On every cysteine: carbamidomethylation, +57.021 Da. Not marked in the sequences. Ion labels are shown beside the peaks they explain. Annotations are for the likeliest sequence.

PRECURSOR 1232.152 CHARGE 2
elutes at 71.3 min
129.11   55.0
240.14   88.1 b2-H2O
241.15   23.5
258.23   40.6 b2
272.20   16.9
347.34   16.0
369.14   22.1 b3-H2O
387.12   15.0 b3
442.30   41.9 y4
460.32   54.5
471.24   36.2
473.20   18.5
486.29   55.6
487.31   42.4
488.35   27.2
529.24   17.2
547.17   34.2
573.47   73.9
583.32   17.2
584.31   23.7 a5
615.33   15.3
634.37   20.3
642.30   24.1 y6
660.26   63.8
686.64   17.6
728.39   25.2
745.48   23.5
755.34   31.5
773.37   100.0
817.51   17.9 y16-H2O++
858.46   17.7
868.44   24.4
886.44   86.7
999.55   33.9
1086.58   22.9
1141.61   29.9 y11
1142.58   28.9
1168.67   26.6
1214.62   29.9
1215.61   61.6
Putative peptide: EQEKPVTIVGLQPEEGSSIPGIR - 90%
PTMs: none
Molecular formula: C107H179N29O37
Share of listed intensity explained: 21%
Observed mass: 2462.289 Da
Stretches of unproven order: E1-Q2, K4-Q12, P13-S17, S18-I19, P20-R23

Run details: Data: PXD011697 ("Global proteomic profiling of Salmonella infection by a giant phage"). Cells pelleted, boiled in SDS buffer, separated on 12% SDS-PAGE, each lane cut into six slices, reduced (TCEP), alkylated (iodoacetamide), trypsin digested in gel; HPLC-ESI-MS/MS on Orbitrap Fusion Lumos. The sample: organism: Salmonella enterica serovar Typhimurium; material: cells; medium: M9CA medium with glucose. Digestion enzyme: trypsin. Instrument: Orbitrap Fusion Lumos. Fragments were measured at unit resolution, so match them within 0.5 m/z.